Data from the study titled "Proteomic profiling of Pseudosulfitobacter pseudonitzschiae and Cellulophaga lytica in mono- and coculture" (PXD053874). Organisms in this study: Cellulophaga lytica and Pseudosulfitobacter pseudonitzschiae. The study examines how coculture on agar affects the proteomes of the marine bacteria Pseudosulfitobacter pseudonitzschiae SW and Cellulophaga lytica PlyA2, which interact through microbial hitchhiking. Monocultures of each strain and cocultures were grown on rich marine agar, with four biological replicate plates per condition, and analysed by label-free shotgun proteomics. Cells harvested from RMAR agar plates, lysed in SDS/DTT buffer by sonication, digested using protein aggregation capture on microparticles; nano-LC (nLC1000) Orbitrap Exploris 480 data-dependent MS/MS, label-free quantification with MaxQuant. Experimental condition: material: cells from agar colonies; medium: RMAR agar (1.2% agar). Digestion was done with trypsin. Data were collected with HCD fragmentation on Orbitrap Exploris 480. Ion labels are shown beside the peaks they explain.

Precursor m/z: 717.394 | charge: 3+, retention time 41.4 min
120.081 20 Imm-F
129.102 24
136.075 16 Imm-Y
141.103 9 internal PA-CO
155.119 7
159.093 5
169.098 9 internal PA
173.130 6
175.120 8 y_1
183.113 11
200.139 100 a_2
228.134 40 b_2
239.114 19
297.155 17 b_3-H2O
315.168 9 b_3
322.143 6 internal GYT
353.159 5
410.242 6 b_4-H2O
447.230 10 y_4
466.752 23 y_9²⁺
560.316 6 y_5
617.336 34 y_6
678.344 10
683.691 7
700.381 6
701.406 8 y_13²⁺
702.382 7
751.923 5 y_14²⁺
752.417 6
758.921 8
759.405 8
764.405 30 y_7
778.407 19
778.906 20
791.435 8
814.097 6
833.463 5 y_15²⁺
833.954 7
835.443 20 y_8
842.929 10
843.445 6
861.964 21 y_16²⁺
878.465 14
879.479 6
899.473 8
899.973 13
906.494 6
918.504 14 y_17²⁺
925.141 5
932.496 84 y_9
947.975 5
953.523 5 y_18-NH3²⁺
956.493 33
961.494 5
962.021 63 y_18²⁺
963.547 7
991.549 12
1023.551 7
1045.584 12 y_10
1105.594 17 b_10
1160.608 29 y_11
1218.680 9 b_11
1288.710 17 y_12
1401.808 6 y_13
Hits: {"NISLGYTLKDLPAFGLNSAR": 0.99}
Molecular formula: C97H156N26O29 | Matched intensity: 67% | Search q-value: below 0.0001 | Species: Cellulophaga lytica | Precursor neutral mass: 2149.160 Da | Residues the ladder does not order: N1-I2, N17-A19